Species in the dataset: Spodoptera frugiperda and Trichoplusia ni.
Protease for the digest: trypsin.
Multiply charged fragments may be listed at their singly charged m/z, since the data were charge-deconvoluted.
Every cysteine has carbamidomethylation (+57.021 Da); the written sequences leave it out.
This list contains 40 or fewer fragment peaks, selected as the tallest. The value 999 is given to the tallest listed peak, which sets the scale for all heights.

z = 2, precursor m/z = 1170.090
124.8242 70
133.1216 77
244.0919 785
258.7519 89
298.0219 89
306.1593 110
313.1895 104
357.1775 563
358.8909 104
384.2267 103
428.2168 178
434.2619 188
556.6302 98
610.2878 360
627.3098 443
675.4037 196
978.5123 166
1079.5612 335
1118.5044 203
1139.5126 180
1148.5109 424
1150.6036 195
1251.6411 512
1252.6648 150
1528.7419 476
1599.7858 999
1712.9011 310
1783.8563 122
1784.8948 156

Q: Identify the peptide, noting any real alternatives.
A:
#1 NEIAQAIANYTATSSEQLSLSK (prob. 0.99)

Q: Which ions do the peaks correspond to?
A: {"b2": 244.0919, "internal IAQ": 313.1895, "b3": 357.1775, "internal IAQA": 384.2267, "b4": 428.2168, "y4": 434.2619, "b6-NH3": 610.2878, "b6": 627.3098, "y6": 675.4037, "y9": 978.5123, "y10": 1079.5612, "y11": 1150.6036, "y12": 1251.6411, "y14": 1528.7419, "y15": 1599.7858}

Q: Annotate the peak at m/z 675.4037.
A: m/z 675.4037 is assigned as y6, that is, the last 6 residues (QLSLSK), charge 1+.

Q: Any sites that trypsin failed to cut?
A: No missed sites.

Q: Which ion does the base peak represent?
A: m/z 1599.7858 is assigned as y15, that is, the last 15 residues (ANYTATSSEQLSLSK), charge 1+.